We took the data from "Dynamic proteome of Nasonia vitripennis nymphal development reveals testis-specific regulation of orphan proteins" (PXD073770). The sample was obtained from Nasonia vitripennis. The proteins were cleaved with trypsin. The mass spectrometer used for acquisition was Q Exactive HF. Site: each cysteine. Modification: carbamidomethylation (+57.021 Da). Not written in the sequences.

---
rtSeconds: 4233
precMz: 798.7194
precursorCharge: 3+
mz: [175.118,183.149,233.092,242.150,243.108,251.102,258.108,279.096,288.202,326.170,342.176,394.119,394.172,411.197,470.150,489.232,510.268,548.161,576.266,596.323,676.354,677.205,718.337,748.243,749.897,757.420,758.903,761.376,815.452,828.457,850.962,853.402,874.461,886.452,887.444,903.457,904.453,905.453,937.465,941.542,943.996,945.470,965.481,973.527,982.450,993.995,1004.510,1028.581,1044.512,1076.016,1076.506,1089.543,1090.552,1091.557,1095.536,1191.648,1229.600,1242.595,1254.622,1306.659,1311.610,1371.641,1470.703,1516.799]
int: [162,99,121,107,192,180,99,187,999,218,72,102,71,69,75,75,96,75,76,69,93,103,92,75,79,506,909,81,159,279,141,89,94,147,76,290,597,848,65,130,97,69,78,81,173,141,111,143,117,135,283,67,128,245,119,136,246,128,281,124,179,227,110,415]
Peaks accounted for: y1+ = 175.118; a2+ = 251.102; internal-GEA = 258.108; b2+ = 279.096; y2+ = 288.202; internal-PLD = 326.170; b3+ = 394.119; internal-PLDY = 489.232; b5-NH3+ = 548.161; internal-PLDYS = 576.266; y10++ = 596.323; b6-NH3+ = 677.205; b7-NH3+ = 748.243; y13-H2O++ = 749.897; y6+ = 757.420; y13++ = 758.903; y14++ = 815.452; y7+ = 828.457; y15++ = 850.962; y8+ = 941.542; y17++ = 943.996; y9+ = 1028.581; y10+ = 1191.648; y11+ = 1306.659; y13+ = 1516.799
Call: YDDNGEAIPLDYSLAPEKDIR - 0.99
Elemental formula: C105H160N26O38
Theoretical neutral mass: 2393.1387 Da
Precursor mass error: -1.0 ppm
Matched intensity: 47%
Backbone bonds with an ion: 14 of 20
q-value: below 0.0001
From protein: Uncharacterized protein (A0A7M7IP25)
Position in protein: 181-201
Taxon: Nasonia vitripennis
Observed mass: 2393.136 Da